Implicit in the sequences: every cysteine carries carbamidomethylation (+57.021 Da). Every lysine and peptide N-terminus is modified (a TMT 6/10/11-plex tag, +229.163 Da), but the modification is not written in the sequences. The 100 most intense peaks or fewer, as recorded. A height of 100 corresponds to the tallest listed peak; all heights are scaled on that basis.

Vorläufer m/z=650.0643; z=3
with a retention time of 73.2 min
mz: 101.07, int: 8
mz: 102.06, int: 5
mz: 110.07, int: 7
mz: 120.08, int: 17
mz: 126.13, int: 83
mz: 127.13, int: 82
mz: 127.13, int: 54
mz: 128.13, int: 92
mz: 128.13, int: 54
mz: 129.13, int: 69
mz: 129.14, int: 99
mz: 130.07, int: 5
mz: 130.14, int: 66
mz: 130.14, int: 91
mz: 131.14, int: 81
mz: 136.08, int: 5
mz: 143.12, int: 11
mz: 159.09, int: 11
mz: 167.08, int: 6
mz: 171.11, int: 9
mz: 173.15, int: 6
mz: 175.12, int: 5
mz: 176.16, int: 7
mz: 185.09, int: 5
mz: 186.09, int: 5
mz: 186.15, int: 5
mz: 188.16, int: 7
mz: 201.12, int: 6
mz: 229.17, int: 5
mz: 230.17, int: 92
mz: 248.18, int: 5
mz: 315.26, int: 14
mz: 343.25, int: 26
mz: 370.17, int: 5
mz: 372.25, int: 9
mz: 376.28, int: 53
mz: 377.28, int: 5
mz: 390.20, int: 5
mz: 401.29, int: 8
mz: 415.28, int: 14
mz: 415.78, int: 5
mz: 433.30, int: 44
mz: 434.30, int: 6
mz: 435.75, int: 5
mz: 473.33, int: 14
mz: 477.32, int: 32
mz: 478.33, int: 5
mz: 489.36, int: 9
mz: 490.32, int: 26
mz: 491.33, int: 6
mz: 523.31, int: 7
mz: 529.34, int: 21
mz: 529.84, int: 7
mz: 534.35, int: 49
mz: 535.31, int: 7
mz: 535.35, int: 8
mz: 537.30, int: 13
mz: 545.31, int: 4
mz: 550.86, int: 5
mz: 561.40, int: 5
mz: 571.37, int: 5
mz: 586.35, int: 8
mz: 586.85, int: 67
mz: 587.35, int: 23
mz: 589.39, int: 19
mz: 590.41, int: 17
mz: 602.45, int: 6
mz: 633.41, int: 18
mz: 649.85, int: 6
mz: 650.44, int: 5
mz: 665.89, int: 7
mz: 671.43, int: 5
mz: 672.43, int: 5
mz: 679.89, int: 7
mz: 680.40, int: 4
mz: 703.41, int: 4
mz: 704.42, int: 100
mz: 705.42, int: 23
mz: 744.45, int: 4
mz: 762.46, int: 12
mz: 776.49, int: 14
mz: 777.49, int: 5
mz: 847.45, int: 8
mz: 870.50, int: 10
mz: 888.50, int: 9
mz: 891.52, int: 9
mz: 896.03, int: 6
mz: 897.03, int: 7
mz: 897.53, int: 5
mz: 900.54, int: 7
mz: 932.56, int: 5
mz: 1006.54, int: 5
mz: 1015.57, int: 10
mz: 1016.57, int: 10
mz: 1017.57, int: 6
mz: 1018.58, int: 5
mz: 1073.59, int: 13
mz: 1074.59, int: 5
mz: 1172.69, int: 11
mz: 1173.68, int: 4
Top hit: LKELDDWLTK
Estimated confidence: 99%
Alternatives: none close
Modifications: only the fixed ones
Calculated monoisotopic mass: 1947.1649 Da
Mass error: +3.1 ppm
Cleavages seen: 8 of 9
Species: Mus musculus
Peak labels:
- 102.06: immonium E
- 126.13: tag reporter
- 127.13: tag reporter
- 127.13: tag reporter
- 128.13: tag reporter
- 128.13: tag reporter
- 129.13: tag reporter
- 129.14: tag reporter
- 130.14: tag reporter
- 130.14: tag reporter
- 131.14: tag reporter
- 159.09: immonium W
- 230.17: intact tag
- 315.26: a1
- 343.25: b1
- 376.28: y1
- 377.28: y1 iso1
- 415.28: b3++
- 415.78: b3++ iso1
- 477.32: y2
- 478.33: y2 iso1
- 529.34: b5++
- 529.84: b5++ iso1
- 586.85: b6++
- 587.35: b6++ iso1
- 590.41: y3
- 679.89: b7++
- 680.40: b7++ iso1
- 776.49: y4
- 777.49: y4 iso1
- 891.52: y5
- 1006.54: y6
- 1172.69: b6

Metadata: Organism(s): Mus musculus. Sample details: material: skeletal muscle. Digestion was done with trypsin. These spectra were measured on Q Exactive HF.